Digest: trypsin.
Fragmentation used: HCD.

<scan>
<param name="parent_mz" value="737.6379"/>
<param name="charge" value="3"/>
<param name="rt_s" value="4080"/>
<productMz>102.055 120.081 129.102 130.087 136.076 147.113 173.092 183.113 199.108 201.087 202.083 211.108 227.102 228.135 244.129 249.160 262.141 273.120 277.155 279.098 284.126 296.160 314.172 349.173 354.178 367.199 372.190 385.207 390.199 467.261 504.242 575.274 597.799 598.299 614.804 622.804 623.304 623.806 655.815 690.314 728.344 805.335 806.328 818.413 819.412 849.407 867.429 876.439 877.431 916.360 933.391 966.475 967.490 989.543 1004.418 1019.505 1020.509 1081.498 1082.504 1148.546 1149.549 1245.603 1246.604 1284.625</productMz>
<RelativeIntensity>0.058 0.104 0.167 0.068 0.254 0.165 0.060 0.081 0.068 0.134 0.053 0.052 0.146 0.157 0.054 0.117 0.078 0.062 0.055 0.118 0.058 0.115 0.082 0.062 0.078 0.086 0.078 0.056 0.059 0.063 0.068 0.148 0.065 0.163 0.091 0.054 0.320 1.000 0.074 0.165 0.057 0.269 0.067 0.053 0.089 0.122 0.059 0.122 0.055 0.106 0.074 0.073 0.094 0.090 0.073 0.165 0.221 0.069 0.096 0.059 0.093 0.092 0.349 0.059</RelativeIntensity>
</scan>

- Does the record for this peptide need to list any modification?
  The answer is no.

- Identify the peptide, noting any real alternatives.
  EALAFDNDESDAQDDANNEK - near certain, 99%

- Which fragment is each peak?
  * 147.113 = y1
* 390.199 = y3
* 504.242 = y4
* 575.274 = y5
* 690.314 = y6
* 805.335 = y7
* 933.391 = y8
* 201.087 = b2
* 314.172 = b3
* 385.207 = b4
* 129.102 = y1-H2O
* 130.087 = y1-NH3
* 372.190 = y3-H2O
* 916.360 = y8-NH3
* 296.160 = b3-H2O
* 367.199 = b4-H2O
* 102.055 = a1
* 173.092 = a2
* 120.081 = immonium F

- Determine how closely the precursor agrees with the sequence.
  The calculated m/z is 737.6367, so the error is +1.6 ppm.

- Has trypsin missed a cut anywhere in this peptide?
  None were missed.

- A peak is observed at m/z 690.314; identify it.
  mz=690.314; ion=y6; description=the last 6 residues (DANNEK), charge 1+

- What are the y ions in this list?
  y1, y3, y4, y5, y6, y7 and y8.